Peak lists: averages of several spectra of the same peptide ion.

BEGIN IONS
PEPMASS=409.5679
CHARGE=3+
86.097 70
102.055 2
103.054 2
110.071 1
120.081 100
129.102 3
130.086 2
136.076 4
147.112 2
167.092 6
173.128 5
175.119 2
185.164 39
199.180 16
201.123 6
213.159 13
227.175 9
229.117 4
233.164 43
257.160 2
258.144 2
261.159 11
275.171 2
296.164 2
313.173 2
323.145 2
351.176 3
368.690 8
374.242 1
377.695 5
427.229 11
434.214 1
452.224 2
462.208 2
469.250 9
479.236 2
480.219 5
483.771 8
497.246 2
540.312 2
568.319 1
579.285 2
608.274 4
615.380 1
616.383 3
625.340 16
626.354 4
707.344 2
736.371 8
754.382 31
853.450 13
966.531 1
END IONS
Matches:
1. FLLVEGVH(+57.02)QK - secure, 99%
Chemical formula: C57H91N15O15
Monoisotopic mass: 1225.6819 Da
Cleavages seen: 9 of 9
Protein: D-3-phosphoglycerate dehydrogenase (serA, P0A9T0)
Position in protein: 13-22
Stretches of unproven order: none
Fragment ions:
* 120.081 = immonium F
* 86.097 = immonium L/I
* 233.164 = a2
* 185.164 = int(LV-CO)
* 754.382 = y6
* 199.180 = int(LL-CO)
* 625.340 = y5
* 853.450 = y7
* 213.159 = int(LV)
* 427.229 = y7^2
* 261.159 = b2
* 227.175 = int(LL)
* 469.250 = y3
* 736.371 = y6-H2O
* 483.771 = y8^2
* 368.690 = y6-H2O^2
* 201.123 = int(VE-CO)
* 480.219 = int(EGVH(+57.02))
* 377.695 = y6^2
* 626.354 = y5 13C
* 229.117 = int(VE)
* 129.102 = y1-H2O
* 351.176 = int(GVH(+57.02))
* 258.144 = y2-NH3
* 323.145 = int(H(+57.02)Q)
* 147.112 = y1
* 275.171 = y2
* 313.173 = y5^2
* 479.236 = int(GVH(+57.02)Q)
* 102.055 = immonium E
* 452.224 = y3-NH3
* 540.312 = y9^2
* 130.086 = y1-NH3
* 257.160 = y2-H2O
* 568.319 = y4
* 110.071 = immonium H
* 966.531 = y8
* 374.242 = b3

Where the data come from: The sample under study is from Escherichia coli. Fragment ions were generated by HCD.